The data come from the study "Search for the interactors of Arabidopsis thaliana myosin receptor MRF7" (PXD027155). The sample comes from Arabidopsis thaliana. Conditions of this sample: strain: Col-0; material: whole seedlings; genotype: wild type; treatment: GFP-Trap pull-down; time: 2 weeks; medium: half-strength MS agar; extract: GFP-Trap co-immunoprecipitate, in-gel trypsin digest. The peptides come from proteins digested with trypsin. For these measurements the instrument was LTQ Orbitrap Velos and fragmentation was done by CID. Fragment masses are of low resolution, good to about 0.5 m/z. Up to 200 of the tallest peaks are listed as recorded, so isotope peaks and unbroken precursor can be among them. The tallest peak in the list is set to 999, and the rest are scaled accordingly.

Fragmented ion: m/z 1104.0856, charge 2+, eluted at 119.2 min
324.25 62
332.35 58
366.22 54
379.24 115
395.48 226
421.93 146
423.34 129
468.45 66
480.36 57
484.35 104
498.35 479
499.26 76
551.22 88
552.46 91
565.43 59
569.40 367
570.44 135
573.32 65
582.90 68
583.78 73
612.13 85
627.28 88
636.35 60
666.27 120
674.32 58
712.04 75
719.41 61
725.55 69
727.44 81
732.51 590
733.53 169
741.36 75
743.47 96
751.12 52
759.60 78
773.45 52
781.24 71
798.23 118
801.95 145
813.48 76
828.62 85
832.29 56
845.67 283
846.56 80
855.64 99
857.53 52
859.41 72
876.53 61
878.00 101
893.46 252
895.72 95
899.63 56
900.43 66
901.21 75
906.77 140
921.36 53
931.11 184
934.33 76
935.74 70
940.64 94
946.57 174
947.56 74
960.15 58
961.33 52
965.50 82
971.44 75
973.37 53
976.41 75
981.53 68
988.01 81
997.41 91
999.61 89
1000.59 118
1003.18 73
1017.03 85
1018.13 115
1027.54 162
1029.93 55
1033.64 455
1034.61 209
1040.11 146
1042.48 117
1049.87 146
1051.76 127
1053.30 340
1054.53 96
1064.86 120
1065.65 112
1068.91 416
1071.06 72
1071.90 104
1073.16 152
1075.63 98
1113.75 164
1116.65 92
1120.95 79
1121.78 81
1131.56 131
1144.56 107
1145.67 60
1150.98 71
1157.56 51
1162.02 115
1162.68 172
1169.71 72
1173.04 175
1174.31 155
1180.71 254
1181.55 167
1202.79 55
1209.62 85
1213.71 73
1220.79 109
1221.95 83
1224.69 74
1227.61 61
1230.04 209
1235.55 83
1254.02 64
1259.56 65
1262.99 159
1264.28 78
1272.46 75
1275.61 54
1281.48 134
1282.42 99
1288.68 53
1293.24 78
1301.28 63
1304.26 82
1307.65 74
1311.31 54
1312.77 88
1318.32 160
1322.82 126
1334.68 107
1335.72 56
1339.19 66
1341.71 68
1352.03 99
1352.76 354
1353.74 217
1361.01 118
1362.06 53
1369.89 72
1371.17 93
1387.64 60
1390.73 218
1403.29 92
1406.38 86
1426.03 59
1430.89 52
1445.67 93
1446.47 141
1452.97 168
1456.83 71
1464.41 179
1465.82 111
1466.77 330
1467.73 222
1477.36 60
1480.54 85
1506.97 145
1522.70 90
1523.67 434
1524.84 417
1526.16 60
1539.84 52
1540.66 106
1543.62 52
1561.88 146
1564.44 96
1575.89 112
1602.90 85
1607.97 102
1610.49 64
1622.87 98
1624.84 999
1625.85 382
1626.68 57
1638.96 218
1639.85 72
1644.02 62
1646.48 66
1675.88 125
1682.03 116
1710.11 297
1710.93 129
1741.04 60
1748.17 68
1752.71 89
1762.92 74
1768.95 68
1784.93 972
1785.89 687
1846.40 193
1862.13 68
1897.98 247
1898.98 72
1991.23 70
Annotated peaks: 1624.84 y14, 1784.93 y15, 1785.89 y15 isotope, 732.51 y6, 498.35 y4, 1033.64 y9, 1523.67 y13, 1524.84 y13 isotope, 1625.85 y14 isotope, 569.40 y5, 1352.76 y11, 1466.77 y12, 845.67 y7, 1180.71 y10, 1897.98 y16, 1467.73 y12 isotope, 1638.96 b14, 1353.74 y11 isotope, 1034.61 y9 isotope, 946.57 y8, 1162.68 y10-H2O, 733.53 y6 isotope, 1181.55 y10 isotope, 1027.54 b9, 570.44 y5 isotope, 423.34 b4, 1334.68 a12 or y11-H2O, 846.56 y7 isotope, 499.26 y4 isotope, 741.36 b7, 947.56 y8 isotope, 1898.98 y16 isotope, 1639.85 b14 isotope, 565.43 b5-H2O, 480.36 y4-H2O, 1157.56 b10-NH3
Ranking:
* VPIIC[Carbamidomethyl]TGND[Carbamidomethyl]FSTLYAPLIR [probable]
PTMs: carbamidomethylation on C5 and carbamidomethylation on D9
Theoretical neutral mass: 2206.1456 Da
Precursor error: +5.0 ppm
Cleavages seen: 13 of 18
Stretches of unproven order: V1-I3, P16-R19